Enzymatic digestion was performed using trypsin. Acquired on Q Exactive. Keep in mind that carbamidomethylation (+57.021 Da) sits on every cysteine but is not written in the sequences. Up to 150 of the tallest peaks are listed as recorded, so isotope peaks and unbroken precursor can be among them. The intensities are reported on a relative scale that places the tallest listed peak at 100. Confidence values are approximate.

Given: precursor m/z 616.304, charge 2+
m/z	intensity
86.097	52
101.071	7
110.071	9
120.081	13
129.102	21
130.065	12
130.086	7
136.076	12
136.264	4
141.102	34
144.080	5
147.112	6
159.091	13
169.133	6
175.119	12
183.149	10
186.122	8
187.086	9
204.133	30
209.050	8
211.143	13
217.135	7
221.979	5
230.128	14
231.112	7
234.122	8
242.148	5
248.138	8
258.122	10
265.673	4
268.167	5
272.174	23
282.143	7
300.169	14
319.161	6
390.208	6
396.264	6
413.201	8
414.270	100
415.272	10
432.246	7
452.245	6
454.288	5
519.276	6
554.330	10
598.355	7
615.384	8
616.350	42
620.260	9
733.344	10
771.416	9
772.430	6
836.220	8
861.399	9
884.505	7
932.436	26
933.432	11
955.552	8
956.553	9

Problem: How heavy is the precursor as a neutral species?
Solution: 1230.593 Da, the result of (m/z minus 1.00728) times 2.

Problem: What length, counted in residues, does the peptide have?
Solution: A total of 10 residues.

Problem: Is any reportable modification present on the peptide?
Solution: Nope.

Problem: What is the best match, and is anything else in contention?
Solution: LWAQLDDNTR
Certainty: 99%

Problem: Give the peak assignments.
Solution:
immonium L/I 86.097
y_8 932.436
a_2 272.174
b_2 300.169
immonium W 159.091
y_1 175.119
y_8 isotope 933.432
y_6 733.344
y_5 620.260
y_7 861.399
immonium Q 101.071
y_3 390.208